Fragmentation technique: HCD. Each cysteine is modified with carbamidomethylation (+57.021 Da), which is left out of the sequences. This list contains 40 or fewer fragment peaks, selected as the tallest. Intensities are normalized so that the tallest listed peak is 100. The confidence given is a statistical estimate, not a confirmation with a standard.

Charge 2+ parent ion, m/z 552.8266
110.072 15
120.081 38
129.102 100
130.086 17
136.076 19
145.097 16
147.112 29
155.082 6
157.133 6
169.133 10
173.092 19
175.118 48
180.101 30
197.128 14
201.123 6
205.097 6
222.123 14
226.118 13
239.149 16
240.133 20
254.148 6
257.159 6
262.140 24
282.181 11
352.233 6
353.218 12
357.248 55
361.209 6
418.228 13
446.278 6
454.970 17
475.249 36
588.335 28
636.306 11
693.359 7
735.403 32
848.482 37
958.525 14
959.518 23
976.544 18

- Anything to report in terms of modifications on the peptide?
  No.

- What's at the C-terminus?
  It is lysine (K).

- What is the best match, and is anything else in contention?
  KQIFLGGVDK (fairly high, 90%)

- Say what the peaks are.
    120.081 imm. F
  129.102 y1-H2O
  130.086 y1-NH3
  147.112 y1
  239.149 b2-H2O
  240.133 b2-NH3
  257.159 b2
  262.140 y2
  352.233 b3-H2O
  353.218 b3-NH3
  361.209 y3
  418.228 y4
  475.249 y5
  588.335 y6
  735.403 y7
  848.482 y8
  958.525 b9
  959.518 y9-NH3
  976.544 y9